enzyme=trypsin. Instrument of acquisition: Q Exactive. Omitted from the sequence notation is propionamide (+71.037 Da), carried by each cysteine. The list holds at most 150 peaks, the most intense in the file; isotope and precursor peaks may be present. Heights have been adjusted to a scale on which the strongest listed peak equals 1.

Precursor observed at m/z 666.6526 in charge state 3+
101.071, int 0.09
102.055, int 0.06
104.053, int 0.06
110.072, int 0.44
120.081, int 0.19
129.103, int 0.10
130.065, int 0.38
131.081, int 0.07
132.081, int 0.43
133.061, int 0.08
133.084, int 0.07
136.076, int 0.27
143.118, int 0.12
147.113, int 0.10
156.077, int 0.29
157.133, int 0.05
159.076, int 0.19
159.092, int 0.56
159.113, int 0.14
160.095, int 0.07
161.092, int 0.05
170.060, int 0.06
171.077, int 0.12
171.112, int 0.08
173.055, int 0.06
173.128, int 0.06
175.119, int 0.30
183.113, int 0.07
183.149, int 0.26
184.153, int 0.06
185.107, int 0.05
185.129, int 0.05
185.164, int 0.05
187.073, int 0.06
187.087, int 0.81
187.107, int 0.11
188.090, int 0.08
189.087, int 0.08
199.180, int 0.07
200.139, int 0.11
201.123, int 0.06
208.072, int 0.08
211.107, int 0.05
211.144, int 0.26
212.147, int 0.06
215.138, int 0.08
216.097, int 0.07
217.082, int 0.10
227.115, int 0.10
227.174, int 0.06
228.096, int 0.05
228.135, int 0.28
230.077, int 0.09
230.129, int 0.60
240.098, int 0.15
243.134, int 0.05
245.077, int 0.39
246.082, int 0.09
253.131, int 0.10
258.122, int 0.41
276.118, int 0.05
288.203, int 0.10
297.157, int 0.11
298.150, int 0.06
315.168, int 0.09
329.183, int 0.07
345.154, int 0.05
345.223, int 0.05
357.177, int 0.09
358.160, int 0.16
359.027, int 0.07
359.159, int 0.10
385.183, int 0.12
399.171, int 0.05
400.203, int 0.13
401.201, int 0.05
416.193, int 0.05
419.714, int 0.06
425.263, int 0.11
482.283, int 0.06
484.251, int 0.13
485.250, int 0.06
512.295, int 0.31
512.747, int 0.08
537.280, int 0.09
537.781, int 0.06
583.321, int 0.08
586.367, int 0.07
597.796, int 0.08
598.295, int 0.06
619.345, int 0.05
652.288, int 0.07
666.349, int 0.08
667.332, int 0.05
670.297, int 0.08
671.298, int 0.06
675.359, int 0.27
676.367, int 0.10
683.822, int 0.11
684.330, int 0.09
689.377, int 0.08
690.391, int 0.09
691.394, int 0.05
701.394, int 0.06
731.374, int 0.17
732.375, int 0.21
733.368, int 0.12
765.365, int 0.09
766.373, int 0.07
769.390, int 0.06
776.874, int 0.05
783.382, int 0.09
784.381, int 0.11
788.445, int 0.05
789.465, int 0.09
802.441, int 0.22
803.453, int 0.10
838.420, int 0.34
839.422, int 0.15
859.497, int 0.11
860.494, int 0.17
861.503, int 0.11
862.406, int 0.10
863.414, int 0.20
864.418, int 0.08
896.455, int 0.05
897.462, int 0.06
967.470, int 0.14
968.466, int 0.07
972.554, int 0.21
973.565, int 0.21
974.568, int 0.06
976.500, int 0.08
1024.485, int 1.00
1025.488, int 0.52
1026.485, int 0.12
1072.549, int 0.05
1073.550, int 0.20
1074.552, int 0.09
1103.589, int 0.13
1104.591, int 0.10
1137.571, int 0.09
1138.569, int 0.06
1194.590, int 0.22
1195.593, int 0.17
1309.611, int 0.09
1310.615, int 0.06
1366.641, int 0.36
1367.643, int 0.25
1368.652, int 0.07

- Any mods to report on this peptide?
  Negative.

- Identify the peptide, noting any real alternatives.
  {"AWSTSVGDGIGEYYSHLR": "99%"}

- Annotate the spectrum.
  - 102.055: immonium E
- 110.072: immonium H
- 136.076: immonium Y
- 159.092: immonium W
- 160.095: immonium W iso1
- 175.119: y(1)
- 228.135: GIG internal
- 230.077: GDG internal
- 230.129: a(2)
- 258.122: b(2)
- 276.118: STS internal
- 288.203: y(2)
- 345.154: b(3)
- 357.177: GIGE internal
- 359.159: SVGD internal
- 419.714: y(6)^2
- 425.263: y(3)
- 512.295: y(4)
- 512.747: y(8)^2
- 597.796: y(10)^2
- 598.295: y(10)^2 iso1
- 675.359: y(5)
- 676.367: y(5) iso1
- 683.822: y(12)^2
- 684.330: y(12)^2 iso1
- 776.874: y(14)^2
- 838.420: y(6)
- 839.422: y(6) iso1
- 862.406: y(16)-NH3^2
- 967.470: y(7)
- 968.466: y(7) iso1
- 1024.485: y(8)
- 1025.488: y(8) iso1
- 1026.485: y(8) iso2
- 1137.571: y(9)
- 1138.569: y(9) iso1
- 1194.590: y(10)
- 1195.593: y(10) iso1
- 1309.611: y(11)
- 1310.615: y(11) iso1
- 1366.641: y(12)
- 1367.643: y(12) iso1
- 1368.652: y(12) iso2

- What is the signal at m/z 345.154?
  That's b(3) at m/z 345.154, in other words the first 3 residues (AWS), charge 1+.

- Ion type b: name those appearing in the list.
  b2 and b3.

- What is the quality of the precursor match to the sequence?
  Using the theoretical m/z of 666.6499, one obtains an error of +4.0 ppm.

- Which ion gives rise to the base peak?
  Peak m/z 1024.485 -> y(8): the last 8 residues (GEYYSHLR), charge 1+.